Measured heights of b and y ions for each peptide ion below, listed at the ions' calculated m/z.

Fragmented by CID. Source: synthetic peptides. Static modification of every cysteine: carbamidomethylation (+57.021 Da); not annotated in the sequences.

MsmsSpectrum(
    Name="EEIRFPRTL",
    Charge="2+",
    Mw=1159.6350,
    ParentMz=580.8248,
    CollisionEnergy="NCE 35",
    mz=np.array([233.1496,259.0925,317.1896,338.1767,372.1765,386.7030,389.2507,395.2401,451.7822,464.7536,486.3035,515.2775,516.3035,528.2776,633.3719,675.3461,772.3988,789.4730,902.5571,928.4999,1029.5476,1031.5996]),
    rel_int=np.array([14,20,2,6,14,18,8,131,999,133,120,196,218,44,130,29,62,6,3,1,2,1]),
    ann=["y2","b2","y5(2+)","b5(2+)","b3","b6(2+)","y3","y6(2+)","y7(2+)","b7(2+)","y4","b8(2+)","y8(2+)","b4","y5","b5","b6","y6","y7","b7","b8","y8"]
)

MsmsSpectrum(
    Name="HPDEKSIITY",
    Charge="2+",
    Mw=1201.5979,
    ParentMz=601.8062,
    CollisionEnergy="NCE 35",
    mz=np.array([182.0812,235.1190,283.1288,347.6614,350.1459,396.2129,404.2034,460.7455,484.7504,509.2970,511.2693,533.2768,596.3290,607.2834,694.3155,724.4240,807.3995,853.4666,920.4836,968.4935,1021.5313,1065.5463]),
    rel_int=np.array([64,377,560,4,46,61,24,116,68,16,423,999,1,49,17,36,144,146,581,395,17,462]),
    ann=["y1","b2","y2","b6(2+)","b3","y3","b7(2+)","b8(2+)","y8(2+)","y4","b9(2+)","y9(2+)","y5","b5","b6","y6","b7","y7","b8","y8","b9","y9"]
)

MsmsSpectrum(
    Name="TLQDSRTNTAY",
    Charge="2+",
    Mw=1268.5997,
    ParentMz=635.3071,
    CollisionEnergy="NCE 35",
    mz=np.array([182.0812,215.1390,253.1183,343.1976,351.1825,354.1660,363.1825,406.6985,458.2245,464.2120,468.2089,509.2516,528.2413,544.7702,545.2566,569.2566,584.7833,701.3577,725.3577,802.4053,812.3897,916.4483,927.4166,1017.4960,1055.4752,1088.5331,1168.5593]),
    rel_int=np.array([21,59,82,39,4,33,1,10,75,4,17,170,560,999,999,41,24,108,48,72,91,116,188,193,226,123,1]),
    ann=["y1","b2","y2","b3","b6(2+)","y3","y6(2+)","y7(2+)","b4","y8(2+)","y4","b9(2+)","y9(2+)","b10(2+)","b5","y5","y10(2+)","b6","y6","b7","y7","b8","y8","b9","y9","b10","y10"]
)

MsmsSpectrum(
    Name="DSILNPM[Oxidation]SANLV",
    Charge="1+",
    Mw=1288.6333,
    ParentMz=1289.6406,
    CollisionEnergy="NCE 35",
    mz=np.array([416.2504,429.2344,503.2824,543.2773,640.3301,650.3178,747.3705,787.3655,861.4135,874.3975,945.4346,974.4976,1059.4775,1087.5817,1172.5616,1174.6136]),
    rel_int=np.array([1,7,5,7,7,5,393,64,139,43,182,66,124,20,999,50]),
    ann=["y4","b4","y5","b5","b6","y6","y7","b7","y8","b8","b9","y9","b10","y10","b11","y11"]
)

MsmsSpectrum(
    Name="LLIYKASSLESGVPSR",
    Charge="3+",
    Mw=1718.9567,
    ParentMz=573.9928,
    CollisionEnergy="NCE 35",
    mz=np.array([175.1190,180.1055,227.1754,229.6397,258.1505,262.1510,301.6665,316.2125,340.2595,359.2037,366.1878,395.2471,422.7298,438.7631,458.2722,495.3051,503.3228,515.2936,545.2804,559.8264,602.3256,603.3425,609.3279,631.8531,681.3874,690.8595,702.4549,729.9138,731.3682,747.4016,773.4298,789.4869,803.9436,844.4523,876.5189,931.4843,989.6030,1018.5164,1118.6456,1217.6484,1262.6991,1361.7675]),
    rel_int=np.array([7,12,198,9,3,14,39,21,62,546,26,5,10,3,103,34,31,225,61,292,275,203,29,148,246,210,22,6,92,999,13,53,32,3,28,4,74,1,41,2,26,4]),
    ann=["y1","y3(2+)","b2","y4(2+)","y5(2+)","y2","y6(2+)","b5(2+)","b3","y3","y7(2+)","b7(2+)","y8(2+)","b8(2+)","y4","b9(2+)","b4","y5","y11(2+)","b10(2+)","y6","b11(2+)","y12(2+)","b12(2+)","b13(2+)","y13(2+)","b6","b14(2+)","y7","y14(2+)","b15(2+)","b7","y15(2+)","y8","b8","y9","b9","y10","b10","y12","b12","b13"]
)

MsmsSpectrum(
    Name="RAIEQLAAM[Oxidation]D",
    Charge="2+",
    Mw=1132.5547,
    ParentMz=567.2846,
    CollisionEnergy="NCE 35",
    mz=np.array([228.1455,281.0802,341.2296,352.1173,356.2110,391.7296,423.1544,427.2481,470.2722,500.7658,536.2385,598.3307,664.2971,711.4148,782.4519,793.3397,853.4890,906.4237,1000.5244]),
    rel_int=np.array([10,434,92,485,5,39,332,255,115,999,173,168,75,608,926,81,795,11,8]),
    ann=["b2","y2","b3","y3","b6(2+)","b7(2+)","y4","b8(2+)","b4","b9(2+)","y5","b5","y6","b6","b7","y7","b8","y8","b9"]
)

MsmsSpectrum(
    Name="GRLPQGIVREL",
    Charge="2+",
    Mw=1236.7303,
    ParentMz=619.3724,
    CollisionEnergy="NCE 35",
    mz=np.array([214.1299,261.1445,305.1770,315.2027,327.2139,361.7190,407.7427,411.2532,417.2456,424.2667,456.2691,489.3038,512.8111,516.3140,552.3253,553.8251,590.8617,609.3467,629.3981,686.4196,722.4308,814.4781,821.4992,911.5309,977.6003,1024.6150,1106.6429]),
    rel_int=np.array([261,10,8,3,157,38,13,37,142,28,539,897,127,207,173,747,132,100,69,418,433,125,377,999,7,444,9]),
    ann=["b2","y2","b6(2+)","y5(2+)","b3","b7(2+)","y7(2+)","b8(2+)","y3","b4","y8(2+)","b9(2+)","y9(2+)","y4","b5","b10(2+)","y10(2+)","b6","y5","y6","b7","y7","b8","y8","b9","y9","b10"]
)